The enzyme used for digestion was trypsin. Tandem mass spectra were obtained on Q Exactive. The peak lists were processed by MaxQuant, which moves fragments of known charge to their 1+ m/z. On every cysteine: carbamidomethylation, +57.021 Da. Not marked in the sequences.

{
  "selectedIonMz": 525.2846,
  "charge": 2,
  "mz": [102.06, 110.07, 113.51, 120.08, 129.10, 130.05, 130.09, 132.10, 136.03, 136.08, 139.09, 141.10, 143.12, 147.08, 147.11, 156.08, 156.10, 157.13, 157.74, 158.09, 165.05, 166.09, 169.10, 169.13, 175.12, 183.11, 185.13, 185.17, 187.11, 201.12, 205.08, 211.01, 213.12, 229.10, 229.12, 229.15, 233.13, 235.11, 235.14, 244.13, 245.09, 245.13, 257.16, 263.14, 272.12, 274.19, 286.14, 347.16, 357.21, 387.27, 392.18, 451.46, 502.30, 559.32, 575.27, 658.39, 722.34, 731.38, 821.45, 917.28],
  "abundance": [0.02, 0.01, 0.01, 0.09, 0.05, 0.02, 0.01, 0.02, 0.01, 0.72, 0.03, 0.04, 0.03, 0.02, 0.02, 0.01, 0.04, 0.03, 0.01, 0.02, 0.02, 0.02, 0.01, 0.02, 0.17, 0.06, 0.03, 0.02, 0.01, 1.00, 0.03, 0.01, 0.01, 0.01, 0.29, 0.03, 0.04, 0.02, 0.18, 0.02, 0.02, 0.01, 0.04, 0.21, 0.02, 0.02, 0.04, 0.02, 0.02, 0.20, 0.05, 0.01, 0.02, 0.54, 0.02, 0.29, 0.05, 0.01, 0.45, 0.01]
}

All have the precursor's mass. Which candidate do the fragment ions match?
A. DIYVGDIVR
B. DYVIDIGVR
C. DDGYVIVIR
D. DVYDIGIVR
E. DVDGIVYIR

Choice A, DIYVGDIVR.

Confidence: secure, 99%
Annotated peaks: 136.08 imm Y, 158.09 y1-NH3, 175.12 y1, 201.12 a2, 229.12 b2, 235.14 int. YV-CO, 257.16 y2-NH3, 263.14 int. YV, 272.12 int. VGD, 274.19 y2, 286.14 int. GDI, 387.27 y3, 392.18 b3, 502.30 y4, 559.32 y5, 658.39 y6, 821.45 y7